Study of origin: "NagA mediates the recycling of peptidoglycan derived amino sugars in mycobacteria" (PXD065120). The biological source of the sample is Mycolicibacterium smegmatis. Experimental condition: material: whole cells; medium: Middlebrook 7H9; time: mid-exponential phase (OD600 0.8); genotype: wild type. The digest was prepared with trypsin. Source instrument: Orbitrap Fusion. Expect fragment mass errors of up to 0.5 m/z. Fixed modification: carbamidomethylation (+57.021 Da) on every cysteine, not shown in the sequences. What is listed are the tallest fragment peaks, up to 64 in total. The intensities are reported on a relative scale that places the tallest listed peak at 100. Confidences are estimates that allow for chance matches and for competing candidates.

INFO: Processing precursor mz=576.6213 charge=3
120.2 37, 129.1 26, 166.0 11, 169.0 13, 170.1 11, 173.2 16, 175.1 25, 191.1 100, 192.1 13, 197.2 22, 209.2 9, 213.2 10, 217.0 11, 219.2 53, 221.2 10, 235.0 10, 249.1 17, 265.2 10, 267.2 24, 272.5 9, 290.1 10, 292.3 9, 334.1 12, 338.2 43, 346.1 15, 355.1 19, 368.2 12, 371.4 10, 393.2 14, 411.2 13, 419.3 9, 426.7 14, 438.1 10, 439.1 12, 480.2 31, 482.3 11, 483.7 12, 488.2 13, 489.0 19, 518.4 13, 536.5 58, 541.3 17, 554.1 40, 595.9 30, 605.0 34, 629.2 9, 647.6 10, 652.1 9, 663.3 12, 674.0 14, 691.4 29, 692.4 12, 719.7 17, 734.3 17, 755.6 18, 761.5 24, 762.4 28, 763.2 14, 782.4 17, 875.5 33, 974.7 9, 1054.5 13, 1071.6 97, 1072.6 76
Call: AFATEHPVLAHSEYR
P(correct): 99%
Chemical formula: C78H114N22O23 | Theoretical neutral mass: 1726.8427 Da | Error: -0.4 ppm | Matched intensity: 57% | Cleavages seen: 11 of 14 | Organism: Mycolicibacterium smegmatis
Fragment assignments: F immonium at 120.2; y1 at 175.1; a2 at 191.1; b2 at 219.2; b3 at 290.1; y2 at 338.2; y12 3+ at 480.2; y9 2+ at 536.5; y4 at 554.1; y10-H2O 2+ at 595.9; y10 2+ at 605.0; y5 at 691.4; y5 isotope at 692.4; y13 2+ at 755.6; y6 at 762.4; y6 isotope at 763.2; y7 at 875.5; y8 at 974.7; y9 at 1071.6; y9 isotope at 1072.6